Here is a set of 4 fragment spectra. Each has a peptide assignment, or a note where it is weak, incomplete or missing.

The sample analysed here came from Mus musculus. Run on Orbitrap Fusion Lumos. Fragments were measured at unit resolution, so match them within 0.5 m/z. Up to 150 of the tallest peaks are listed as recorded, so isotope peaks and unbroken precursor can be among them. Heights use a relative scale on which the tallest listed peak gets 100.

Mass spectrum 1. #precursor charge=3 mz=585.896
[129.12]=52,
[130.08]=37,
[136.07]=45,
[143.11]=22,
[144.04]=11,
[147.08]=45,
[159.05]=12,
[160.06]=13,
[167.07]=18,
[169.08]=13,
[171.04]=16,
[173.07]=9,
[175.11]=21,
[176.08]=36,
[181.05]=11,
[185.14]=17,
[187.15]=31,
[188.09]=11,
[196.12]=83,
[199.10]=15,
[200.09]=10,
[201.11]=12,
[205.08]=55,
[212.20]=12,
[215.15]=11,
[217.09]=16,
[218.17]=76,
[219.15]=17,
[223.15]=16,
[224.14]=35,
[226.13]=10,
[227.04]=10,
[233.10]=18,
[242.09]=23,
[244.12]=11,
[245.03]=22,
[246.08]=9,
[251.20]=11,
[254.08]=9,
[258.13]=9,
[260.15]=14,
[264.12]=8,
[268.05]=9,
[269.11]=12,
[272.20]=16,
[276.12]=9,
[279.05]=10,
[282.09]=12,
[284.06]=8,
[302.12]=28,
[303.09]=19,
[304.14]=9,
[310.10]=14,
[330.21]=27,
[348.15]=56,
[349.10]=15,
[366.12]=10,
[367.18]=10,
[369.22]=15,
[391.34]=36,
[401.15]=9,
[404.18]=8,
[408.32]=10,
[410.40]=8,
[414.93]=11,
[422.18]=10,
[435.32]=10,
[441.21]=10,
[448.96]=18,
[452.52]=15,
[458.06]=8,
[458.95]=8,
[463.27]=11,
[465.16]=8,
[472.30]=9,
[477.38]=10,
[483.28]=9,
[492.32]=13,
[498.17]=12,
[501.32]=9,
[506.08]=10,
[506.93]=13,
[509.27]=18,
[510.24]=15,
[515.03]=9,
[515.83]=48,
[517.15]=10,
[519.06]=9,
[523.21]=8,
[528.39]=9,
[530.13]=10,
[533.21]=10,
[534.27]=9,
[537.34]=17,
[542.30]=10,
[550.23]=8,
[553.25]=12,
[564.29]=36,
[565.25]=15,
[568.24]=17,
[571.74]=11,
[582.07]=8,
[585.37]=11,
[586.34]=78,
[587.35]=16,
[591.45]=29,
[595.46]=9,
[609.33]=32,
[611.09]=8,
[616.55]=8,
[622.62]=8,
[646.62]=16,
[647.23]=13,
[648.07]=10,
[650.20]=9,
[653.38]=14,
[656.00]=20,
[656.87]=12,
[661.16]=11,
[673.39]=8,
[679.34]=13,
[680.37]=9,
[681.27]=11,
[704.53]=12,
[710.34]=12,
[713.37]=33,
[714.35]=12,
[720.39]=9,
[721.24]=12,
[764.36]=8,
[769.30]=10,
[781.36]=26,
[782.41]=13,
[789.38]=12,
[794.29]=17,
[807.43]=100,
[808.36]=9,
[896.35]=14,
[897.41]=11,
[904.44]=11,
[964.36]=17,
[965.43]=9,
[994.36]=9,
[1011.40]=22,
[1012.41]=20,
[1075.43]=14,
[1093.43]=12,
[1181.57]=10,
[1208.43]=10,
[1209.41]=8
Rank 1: S[+79.9663]YDEGLDDYREDAK
Match confidence: very high, 99%
Alternative assignments: none found
Marked peaks:
129.12,y1-H2O+
136.07,imm(Y)
147.08,y1+
218.17,y2+
233.10,b2-H3PO4+
348.15,b3-H3PO4+
391.34,y6++
448.96,y7++
591.45,y10++
656.00,y11++
713.37,y12++
781.36,y6+
782.41,y6+ isotope
896.35,y7+
1011.40,y8+
1181.57,y10+

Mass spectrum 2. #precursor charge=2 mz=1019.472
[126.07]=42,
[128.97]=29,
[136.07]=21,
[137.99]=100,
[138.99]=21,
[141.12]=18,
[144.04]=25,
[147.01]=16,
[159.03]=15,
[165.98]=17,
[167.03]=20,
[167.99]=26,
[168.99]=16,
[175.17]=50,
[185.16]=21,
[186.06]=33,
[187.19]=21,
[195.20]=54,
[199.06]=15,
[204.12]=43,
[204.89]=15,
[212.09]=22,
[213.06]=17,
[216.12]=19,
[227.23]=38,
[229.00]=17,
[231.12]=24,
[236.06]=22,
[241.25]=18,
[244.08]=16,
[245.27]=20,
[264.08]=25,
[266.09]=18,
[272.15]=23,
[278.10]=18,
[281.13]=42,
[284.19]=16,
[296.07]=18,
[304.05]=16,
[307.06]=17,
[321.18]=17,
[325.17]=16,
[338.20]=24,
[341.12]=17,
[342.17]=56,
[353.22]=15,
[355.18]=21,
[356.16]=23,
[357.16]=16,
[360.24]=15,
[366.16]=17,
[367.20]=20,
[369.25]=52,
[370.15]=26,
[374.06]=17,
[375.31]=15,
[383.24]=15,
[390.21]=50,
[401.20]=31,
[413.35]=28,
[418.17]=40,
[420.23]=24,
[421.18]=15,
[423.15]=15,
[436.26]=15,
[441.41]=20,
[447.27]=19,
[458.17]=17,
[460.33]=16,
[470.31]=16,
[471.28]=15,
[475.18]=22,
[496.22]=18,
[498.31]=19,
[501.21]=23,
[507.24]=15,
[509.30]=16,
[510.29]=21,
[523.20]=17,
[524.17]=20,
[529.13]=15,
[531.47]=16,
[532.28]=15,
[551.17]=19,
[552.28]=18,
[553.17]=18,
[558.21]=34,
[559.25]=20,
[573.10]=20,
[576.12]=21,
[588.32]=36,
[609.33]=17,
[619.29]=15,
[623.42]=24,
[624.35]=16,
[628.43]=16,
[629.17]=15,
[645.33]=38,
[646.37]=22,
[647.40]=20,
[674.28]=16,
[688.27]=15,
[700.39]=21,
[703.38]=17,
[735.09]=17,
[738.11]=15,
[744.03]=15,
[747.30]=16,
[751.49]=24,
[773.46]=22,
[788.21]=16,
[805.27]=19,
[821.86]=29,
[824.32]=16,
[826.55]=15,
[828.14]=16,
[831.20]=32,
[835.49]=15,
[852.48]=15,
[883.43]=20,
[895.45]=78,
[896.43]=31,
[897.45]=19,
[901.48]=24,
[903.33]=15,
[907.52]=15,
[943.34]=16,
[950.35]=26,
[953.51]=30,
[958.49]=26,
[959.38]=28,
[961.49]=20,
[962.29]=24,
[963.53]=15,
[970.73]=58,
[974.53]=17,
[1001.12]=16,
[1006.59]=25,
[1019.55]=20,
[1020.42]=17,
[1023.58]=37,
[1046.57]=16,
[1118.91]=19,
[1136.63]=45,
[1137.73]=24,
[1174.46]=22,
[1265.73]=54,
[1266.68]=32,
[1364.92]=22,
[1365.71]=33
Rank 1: S[+79.9663]PNHGTVELQGSQTALYR
Match confidence: very high, 98%
Alternative assignments: none found
Marked peaks:
136.07,imm(Y)
167.03,b2-H3PO4+
175.17,y1+
281.13,b3-H3PO4+
321.18,y2-NH3+
338.20,y2+
418.17,b4-H3PO4+
475.18,b5-H3PO4+
623.42,y5+
674.28,b6+
751.49,y6+
773.46,b7+
895.45,y8+
896.43,y8+ isotope
970.73,parent-H3PO4++
1006.59,y9-NH3+
1023.58,y9+
1136.63,y10+
1137.73,y10+ isotope
1265.73,y11+
1266.68,y11+ isotope

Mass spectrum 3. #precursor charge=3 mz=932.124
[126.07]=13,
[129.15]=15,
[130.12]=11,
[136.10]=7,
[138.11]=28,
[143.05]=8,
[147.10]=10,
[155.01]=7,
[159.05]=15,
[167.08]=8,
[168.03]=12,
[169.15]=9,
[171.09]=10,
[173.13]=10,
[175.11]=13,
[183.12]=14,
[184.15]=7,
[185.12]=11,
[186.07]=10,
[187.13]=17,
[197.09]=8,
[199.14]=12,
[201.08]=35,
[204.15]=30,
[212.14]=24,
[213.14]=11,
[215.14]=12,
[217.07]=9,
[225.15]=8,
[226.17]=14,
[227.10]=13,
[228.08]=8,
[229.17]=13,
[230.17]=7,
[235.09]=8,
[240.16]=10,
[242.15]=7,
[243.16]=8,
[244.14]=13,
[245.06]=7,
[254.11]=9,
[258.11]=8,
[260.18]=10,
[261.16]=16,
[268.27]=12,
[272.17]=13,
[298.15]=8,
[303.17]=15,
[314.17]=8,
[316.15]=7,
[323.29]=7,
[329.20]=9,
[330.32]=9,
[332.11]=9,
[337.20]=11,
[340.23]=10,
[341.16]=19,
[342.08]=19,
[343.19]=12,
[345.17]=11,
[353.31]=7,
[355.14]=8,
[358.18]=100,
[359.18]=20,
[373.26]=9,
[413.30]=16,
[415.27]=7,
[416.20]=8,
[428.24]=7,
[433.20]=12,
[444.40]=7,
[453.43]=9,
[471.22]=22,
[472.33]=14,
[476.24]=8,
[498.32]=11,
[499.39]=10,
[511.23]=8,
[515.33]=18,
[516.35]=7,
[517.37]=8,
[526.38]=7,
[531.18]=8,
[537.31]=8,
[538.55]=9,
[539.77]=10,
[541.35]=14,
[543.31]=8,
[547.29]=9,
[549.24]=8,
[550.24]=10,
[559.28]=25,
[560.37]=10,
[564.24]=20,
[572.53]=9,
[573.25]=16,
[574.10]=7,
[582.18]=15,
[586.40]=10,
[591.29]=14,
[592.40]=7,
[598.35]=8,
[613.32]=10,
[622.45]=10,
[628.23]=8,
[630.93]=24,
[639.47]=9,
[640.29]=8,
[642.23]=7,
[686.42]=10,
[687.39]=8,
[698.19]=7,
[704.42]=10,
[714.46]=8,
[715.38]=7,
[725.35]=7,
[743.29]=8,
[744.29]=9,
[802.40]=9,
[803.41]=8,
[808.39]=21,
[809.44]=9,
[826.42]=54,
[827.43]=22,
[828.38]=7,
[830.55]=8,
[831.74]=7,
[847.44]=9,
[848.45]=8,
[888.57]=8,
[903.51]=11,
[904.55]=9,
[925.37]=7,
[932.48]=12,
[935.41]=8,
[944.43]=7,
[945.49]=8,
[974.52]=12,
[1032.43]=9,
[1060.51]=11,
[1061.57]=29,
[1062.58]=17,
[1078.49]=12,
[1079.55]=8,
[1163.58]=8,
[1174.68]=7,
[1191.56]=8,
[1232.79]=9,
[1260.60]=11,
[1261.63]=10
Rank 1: EVSSRPST[+79.9663]PGLSVVSGISATSEDIPNK
Match confidence: moderate, 70%
Alternative assignments: EVSSRPS[+79.9663]TPGLSVVSGISATSEDIPNK (very low, 25%)
Marked peaks under the best match:
147.10,y1+
201.08,a2+
229.17,b2+
243.16,y2-H2O+
244.14,y2-NH3+
261.16,y2+
298.15,b3-H2O+
316.15,b3+
340.23,y3-H2O+
341.16,y3-NH3+
358.18,y3+
359.18,y3+ isotope
471.22,y4+
511.23,b9++
539.77,b10++
547.29,b11-H3PO4++
559.28,b5+
560.37,b5+ isotope
586.40,y5+
725.35,b7-H2O+
743.29,b7+
802.40,y7+
826.42,b8-H3PO4+
827.43,b8-H3PO4+ isotope
903.51,y8+
974.52,y9+
1061.57,y10+
1062.58,y10+ isotope
1078.49,b10+
1079.55,b10+ isotope
1163.58,a11+
1174.68,y11+
1191.56,b11+
1260.60,b12-H2O+
1261.63,b12-H2O+ isotope

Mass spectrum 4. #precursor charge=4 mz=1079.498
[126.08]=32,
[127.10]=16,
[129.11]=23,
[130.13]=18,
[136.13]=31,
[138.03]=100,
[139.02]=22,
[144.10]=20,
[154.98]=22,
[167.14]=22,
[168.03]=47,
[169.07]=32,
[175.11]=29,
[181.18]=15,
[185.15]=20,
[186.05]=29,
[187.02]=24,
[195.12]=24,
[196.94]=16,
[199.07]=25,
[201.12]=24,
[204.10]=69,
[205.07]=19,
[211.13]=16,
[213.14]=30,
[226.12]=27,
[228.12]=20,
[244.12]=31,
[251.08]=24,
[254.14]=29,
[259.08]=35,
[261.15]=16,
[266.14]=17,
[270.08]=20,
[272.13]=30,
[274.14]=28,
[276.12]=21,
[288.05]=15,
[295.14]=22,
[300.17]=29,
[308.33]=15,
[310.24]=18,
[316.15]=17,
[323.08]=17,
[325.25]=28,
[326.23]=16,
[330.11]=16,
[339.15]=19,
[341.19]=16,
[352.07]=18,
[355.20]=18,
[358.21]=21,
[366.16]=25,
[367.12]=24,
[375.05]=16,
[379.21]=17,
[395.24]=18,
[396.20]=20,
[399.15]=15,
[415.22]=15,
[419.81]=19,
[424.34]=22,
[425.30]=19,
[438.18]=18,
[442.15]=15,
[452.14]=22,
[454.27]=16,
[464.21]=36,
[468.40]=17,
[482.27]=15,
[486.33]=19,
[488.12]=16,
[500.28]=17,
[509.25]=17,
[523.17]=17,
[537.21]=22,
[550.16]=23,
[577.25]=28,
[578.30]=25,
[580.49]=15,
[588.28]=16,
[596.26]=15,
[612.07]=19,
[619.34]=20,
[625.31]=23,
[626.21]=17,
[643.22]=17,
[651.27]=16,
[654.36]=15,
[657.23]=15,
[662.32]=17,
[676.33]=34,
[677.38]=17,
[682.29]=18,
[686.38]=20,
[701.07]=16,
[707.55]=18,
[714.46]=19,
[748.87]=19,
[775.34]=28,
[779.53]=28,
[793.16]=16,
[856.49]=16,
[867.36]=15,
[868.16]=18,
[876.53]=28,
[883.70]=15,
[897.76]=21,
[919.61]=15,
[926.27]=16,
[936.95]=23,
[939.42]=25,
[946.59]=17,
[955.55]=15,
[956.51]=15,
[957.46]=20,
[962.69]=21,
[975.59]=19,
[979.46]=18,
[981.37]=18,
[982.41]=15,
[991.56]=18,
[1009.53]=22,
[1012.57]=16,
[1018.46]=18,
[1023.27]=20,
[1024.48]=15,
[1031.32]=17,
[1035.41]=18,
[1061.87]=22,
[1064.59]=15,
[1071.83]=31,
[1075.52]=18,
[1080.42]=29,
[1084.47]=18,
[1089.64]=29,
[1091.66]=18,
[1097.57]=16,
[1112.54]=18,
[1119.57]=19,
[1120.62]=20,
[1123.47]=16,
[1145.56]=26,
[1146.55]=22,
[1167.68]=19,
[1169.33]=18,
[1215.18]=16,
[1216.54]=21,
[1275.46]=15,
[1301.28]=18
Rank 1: unidentified